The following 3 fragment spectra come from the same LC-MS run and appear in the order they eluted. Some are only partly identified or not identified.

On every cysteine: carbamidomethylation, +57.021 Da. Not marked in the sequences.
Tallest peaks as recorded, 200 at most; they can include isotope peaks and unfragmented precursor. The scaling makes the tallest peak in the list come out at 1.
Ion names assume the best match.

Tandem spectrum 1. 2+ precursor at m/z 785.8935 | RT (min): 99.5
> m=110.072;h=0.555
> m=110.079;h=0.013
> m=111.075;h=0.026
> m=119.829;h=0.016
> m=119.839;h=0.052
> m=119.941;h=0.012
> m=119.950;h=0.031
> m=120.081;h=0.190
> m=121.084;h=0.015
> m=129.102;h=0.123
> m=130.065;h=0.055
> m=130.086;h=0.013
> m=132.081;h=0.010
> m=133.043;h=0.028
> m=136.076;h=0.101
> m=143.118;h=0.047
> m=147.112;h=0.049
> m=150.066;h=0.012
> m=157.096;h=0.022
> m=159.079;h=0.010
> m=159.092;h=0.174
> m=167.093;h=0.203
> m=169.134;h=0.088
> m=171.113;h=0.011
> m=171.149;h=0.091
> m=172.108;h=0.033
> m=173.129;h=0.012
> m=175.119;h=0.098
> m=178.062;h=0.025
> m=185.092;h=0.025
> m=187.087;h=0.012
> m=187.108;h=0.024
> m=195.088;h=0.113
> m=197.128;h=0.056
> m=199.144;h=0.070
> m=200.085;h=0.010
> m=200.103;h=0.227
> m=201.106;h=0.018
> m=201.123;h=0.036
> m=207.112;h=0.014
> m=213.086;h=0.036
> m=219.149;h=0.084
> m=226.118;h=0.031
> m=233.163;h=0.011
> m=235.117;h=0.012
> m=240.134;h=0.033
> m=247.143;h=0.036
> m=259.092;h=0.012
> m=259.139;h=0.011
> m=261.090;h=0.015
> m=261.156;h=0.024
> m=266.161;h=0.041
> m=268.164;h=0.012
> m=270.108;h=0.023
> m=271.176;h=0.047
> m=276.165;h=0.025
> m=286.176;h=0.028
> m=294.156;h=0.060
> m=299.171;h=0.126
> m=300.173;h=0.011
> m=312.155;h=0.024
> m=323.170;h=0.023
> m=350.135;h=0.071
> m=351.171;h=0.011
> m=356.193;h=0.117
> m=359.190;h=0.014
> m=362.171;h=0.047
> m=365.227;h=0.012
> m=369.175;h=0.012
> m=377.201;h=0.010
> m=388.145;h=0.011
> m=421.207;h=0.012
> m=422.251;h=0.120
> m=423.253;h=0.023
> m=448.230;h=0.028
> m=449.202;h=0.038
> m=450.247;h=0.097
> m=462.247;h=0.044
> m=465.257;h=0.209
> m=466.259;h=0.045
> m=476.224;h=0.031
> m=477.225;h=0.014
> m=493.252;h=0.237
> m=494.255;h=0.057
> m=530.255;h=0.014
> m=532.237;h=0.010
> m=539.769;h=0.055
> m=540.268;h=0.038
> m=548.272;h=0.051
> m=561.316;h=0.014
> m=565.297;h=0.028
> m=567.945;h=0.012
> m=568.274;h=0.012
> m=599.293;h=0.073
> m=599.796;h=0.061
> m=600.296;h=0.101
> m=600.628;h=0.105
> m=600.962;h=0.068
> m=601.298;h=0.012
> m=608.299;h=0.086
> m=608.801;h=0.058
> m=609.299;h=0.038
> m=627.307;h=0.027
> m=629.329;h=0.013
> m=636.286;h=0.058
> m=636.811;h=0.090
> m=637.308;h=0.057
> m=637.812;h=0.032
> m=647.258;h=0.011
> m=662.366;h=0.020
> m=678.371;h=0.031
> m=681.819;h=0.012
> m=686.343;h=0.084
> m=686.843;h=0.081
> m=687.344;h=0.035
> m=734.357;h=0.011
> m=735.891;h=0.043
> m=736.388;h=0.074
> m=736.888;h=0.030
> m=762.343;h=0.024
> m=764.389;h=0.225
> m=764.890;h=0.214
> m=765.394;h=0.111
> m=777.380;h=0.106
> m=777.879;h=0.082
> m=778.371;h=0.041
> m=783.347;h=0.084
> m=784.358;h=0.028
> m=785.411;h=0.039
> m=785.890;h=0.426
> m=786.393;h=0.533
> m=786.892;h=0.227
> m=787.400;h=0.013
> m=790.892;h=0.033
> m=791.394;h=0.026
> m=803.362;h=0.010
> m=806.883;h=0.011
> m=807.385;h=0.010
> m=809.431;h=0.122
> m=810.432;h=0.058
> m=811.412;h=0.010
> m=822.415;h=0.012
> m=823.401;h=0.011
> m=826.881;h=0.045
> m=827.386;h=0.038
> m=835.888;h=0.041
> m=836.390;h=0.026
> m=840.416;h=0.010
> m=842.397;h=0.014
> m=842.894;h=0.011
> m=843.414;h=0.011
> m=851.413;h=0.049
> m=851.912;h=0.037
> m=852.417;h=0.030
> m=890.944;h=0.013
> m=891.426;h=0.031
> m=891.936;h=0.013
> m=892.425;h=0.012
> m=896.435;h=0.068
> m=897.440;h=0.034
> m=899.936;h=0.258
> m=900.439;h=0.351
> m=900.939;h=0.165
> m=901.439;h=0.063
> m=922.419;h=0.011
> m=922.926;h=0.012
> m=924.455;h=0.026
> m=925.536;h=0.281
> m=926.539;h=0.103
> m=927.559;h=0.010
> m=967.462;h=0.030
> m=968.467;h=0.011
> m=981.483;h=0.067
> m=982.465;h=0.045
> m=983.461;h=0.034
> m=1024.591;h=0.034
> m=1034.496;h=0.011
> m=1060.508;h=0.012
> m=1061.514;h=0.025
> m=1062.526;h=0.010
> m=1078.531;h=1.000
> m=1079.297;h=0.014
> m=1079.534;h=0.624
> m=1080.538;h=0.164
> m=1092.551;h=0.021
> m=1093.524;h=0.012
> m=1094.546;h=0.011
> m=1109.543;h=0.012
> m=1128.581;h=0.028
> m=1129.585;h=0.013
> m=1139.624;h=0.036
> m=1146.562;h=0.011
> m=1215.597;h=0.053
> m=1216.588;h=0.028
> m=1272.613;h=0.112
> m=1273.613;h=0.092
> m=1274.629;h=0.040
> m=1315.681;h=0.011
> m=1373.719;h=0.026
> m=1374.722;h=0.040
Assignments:
1078.531	y(9)
1079.534	y(9) M+1
110.072	H immonium
786.393	parent++ M+1
785.890	parent++
493.252	b(5)
786.892	parent++ M+2
200.103	b(2)
465.257	a(5)
167.093	internal GH-CO
120.081	F immonium
159.092	W immonium
1080.538	y(9) M+2
299.171	b(3)
129.102	internal VG-CO
809.431	y(6)
356.193	b(4)
195.088	internal GH
1272.613	y(11)
777.380	parent-NH3++
175.119	y(1)
1273.613	y(11) M+1
171.149	internal VV-CO
636.811	y(11)++
608.299	y(10)++
686.343	y(12)++
777.879	parent-NH3++ M+1
686.843	y(12)++ M+1
599.293	y(10)-H2O++
199.144	internal VV
981.483	y(8)
599.796	y(10)-H2O++ M+1
294.156	internal VGH
608.801	y(10)++ M+1
810.432	y(6) M+1
637.308	y(11)++ M+1
494.255	b(5) M+1
539.769	y(9)++
1215.597	y(10)
271.176	a(3)
466.259	a(5) M+1
462.247	y(3)
609.299	y(10)++ M+2
540.268	y(9)++ M+1
201.123	internal TV
687.344	y(12)++ M+2
172.108	a(2)
637.812	y(11)++ M+2
924.455	y(7)
111.075	H immonium M+1
1061.514	y(9)-NH3
276.165	y(2)
270.108	internal PGD
157.096	internal VG
662.366	y(5)
201.106	b(2) M+1
121.084	F immonium M+1
561.316	y(4)
787.400	parent++ M+3
173.129	internal TV-CO
1109.543	b(11)
235.117	internal HP
300.173	b(3) M+1
259.139	y(2)-NH3
1062.526	y(9)-NH3 M+1
Peptide: [+43.0058]-GVVGHPGDFTVWTR (confidence 85%); or other (confidence 15%)
Formula: C71H103N21O20 | Theoretical neutral mass: 1569.7688 Da | Mass error: +2.3 ppm | Backbone bonds with an ion: 12 of 13 | Neutral mass: 1569.772 Da | Residues whose order the peaks leave open: G1-V2

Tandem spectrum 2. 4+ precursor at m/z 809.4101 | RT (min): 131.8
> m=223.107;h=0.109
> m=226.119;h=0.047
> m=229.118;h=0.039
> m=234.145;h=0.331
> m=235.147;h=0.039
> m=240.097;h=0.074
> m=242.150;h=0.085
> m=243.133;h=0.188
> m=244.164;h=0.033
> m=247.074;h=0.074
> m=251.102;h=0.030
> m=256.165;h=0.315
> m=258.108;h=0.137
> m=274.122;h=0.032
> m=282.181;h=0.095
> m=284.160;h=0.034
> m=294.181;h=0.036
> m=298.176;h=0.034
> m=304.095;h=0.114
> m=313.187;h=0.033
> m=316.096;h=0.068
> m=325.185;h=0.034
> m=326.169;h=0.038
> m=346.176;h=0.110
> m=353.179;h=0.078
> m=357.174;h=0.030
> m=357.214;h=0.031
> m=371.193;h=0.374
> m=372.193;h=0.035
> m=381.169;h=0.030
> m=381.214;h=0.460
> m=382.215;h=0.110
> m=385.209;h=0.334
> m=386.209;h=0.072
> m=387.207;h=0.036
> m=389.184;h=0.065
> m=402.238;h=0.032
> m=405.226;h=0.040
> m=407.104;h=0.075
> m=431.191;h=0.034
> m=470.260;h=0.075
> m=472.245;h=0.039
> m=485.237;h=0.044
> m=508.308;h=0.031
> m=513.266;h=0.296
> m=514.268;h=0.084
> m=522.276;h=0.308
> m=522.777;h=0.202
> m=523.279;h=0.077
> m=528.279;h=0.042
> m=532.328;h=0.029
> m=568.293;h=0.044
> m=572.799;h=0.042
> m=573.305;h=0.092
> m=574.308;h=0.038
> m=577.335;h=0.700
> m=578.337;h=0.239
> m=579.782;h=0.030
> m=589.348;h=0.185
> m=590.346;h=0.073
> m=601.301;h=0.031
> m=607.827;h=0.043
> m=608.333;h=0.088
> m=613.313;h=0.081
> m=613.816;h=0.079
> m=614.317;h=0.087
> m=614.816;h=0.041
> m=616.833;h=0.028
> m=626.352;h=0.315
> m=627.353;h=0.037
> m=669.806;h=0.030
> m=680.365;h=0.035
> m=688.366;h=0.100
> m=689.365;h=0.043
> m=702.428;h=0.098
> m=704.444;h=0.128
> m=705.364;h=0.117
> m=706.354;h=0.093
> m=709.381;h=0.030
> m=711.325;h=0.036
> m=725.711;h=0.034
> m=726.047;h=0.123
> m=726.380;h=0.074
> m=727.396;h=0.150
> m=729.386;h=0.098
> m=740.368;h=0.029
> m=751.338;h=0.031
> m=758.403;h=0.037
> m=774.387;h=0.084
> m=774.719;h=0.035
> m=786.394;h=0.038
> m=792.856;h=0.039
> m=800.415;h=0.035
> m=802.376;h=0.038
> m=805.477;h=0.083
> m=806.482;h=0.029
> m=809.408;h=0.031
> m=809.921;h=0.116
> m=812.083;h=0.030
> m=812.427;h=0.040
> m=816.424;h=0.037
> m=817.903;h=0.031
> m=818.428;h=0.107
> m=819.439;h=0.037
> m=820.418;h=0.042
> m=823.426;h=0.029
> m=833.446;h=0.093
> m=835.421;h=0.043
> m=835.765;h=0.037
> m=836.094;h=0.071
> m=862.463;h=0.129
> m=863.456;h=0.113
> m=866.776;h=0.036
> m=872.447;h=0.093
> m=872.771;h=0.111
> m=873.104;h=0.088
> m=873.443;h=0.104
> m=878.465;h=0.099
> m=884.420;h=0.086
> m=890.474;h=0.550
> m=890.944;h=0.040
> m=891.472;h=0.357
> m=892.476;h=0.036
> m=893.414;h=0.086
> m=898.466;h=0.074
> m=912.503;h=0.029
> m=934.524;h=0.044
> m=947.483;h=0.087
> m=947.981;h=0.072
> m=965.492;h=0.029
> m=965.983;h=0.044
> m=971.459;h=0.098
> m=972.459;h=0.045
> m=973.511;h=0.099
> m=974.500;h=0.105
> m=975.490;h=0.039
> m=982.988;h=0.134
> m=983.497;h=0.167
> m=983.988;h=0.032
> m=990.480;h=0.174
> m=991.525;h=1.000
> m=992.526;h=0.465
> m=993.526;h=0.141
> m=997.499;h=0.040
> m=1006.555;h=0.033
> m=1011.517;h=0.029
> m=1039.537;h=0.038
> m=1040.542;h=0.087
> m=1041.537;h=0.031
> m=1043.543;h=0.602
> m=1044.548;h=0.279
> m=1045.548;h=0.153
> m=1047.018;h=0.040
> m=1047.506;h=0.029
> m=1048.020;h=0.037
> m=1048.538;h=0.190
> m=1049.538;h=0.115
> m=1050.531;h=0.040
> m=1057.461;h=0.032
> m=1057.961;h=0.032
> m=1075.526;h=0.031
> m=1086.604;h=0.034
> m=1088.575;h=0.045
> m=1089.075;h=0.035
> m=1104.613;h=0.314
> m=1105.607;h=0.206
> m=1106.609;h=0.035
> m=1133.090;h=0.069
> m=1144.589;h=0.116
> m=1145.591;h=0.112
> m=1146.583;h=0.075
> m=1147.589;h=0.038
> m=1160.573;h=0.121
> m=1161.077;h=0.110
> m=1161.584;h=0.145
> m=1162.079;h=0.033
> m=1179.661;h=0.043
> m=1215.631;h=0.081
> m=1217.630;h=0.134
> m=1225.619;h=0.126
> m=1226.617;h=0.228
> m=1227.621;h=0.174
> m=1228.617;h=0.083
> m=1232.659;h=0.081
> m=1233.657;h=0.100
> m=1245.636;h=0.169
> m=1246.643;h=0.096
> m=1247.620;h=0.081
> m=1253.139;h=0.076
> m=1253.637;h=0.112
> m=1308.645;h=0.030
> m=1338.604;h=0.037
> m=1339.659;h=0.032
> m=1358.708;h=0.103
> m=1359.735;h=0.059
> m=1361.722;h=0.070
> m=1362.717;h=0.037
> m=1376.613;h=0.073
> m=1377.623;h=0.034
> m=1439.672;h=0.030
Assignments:
1043.543	y(8)
522.276	y(8)++
1044.548	y(8) M+1
522.777	y(8)++ M+1
1245.636	y(10)
1045.548	y(8) M+2
1161.584	y(20)++ M+2
1160.573	y(20)++
1144.589	y(9)
1145.591	y(9) M+1
1161.077	y(20)++ M+1
818.428	y(6)
1358.708	y(11)
729.386	y(12)++
1246.643	y(10) M+1
573.305	a(6)
614.317	y(10)-H2O++
353.179	y(5)++
523.279	y(8)++ M+2
568.293	y(4)
835.421	y(22)+++
572.799	y(9)++
614.816	y(10)-H2O++ M+1
405.226	y(3)
1047.018	y(17)++
574.308	a(6) M+1
431.191	b(4)
1162.079	y(20)++ M+3
601.301	b(6)
965.492	y(16)++
Peptide: ALMDGIQALGGLYHDYGVLTTPQLHYMVR selected as M+2 (confidence 45%); or ALMDGIQ[+0.9840]ALGGLYHDYGVLTTPQLHYMVR selected as M+1 (confidence 40%)
Neutral mass: 3233.611 Da (M+2 peak)

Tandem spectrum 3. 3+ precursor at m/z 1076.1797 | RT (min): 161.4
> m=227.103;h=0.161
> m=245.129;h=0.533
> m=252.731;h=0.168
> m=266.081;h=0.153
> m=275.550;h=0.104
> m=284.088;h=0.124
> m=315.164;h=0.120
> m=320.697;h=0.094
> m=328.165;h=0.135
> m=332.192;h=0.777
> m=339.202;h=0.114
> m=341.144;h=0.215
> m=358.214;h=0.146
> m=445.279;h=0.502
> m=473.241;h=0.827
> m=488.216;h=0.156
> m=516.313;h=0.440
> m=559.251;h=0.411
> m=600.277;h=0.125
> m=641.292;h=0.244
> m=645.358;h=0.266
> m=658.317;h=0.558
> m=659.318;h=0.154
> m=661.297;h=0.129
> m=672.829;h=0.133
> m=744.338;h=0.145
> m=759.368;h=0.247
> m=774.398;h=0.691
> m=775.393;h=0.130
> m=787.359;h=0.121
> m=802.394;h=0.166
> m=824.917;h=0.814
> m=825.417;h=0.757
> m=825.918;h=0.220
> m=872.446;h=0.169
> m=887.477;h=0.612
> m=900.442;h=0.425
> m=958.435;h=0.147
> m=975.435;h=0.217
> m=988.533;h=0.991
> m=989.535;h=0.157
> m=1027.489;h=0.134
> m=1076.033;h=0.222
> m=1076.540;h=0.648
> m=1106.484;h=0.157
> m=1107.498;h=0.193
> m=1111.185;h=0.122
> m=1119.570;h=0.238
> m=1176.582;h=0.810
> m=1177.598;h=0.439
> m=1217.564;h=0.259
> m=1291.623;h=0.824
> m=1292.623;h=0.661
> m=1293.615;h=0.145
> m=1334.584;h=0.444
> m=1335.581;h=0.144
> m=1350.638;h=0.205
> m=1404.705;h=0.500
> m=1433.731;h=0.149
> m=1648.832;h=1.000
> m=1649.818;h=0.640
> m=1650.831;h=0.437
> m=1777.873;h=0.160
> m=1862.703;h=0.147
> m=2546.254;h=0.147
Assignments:
1648.832	y(15)
988.533	y(9)
473.241	internal VEPF
1291.623	y(12)
824.917	y(15)++
1176.582	y(11)
332.192	y(3)
825.417	y(15)++ M+1
774.398	y(7)
1292.623	y(12) M+1
887.477	y(8)
658.317	internal PENFAV
245.129	internal PF
445.279	y(4)
1404.705	y(13)
516.313	y(5)
900.442	b(8)
559.251	internal PENFA
645.358	y(6)
1217.564	b(11)
1119.570	y(10)
825.918	y(15)++ M+2
341.144	internal PEN
872.446	a(8)
227.103	internal PE
1777.873	y(16)
989.535	y(9) M+1
488.216	internal PENF
659.318	internal PENFAV M+1
358.214	internal PFL
1293.615	y(12) M+2
661.297	internal PFLDGM
315.164	y(3)-NH3
Peptide: EIPENFAVTSEMVEPFLDGMTLEEAINAK selected as M+2 (confidence 90%); or EIPEN[+0.9840]FAVTSEMVEPFLDGMTLEEAINAK selected as M+1 (confidence 10%)
Formula: C142H222N32O49S2 | Theoretical neutral mass: 3223.5305 Da | Backbone bonds with an ion: 15 of 28 | Neutral mass: 3225.517 Da (M+2 peak) | Residues whose order the peaks leave open: E1-V8, T9-E11, M12-V13, P15-F16, N27-K29

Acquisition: The sample originates from Nematostella vectensis. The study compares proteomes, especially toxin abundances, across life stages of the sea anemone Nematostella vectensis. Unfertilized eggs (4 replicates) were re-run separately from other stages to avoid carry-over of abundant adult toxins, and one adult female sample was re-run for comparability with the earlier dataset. enzyme=trypsin. Precursors were fragmented using HCD; instrument: Q Exactive.